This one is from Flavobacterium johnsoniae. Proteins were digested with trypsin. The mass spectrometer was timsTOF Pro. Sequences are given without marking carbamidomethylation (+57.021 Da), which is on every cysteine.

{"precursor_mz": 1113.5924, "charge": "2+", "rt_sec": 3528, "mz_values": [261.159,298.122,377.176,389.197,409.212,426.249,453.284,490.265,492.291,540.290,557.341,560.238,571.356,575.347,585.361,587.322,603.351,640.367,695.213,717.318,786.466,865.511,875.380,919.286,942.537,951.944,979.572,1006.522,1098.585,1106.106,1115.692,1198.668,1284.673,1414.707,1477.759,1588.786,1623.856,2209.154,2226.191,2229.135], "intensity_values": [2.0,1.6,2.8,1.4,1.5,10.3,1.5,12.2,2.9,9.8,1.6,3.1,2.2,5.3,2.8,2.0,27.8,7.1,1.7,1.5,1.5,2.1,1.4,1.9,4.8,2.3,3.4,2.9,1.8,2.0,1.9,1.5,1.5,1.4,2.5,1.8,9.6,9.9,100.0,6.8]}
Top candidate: ITQFLPLESMSNLIVNPGPR
Confidence: probable, 90%
Modified residues: none
Molecular formula: C100H164N26O29S
Calculated mass: 2225.1878 Da
Matched intensity: 71%
Cleavages seen: 8 of 19
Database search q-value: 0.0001
Taxon: Flavobacterium johnsoniae
Neutral mass: 2225.170 Da
Stretches of unproven order: I1-T2, Q3-F4, P6-E8, S9-S11, L13-V15, P17-R20
Fragment annotation:
* 426.249 = y4
* 540.290 = y5
* 865.511 = y8
* 979.572 = y9
* 1284.673 = y12
* 1623.856 = y15
* 1006.522 = y18(2+)
* 490.265 = b4
* 603.351 = b5
* 942.537 = b8
* 409.212 = y4-NH3
* 2226.191 = precursor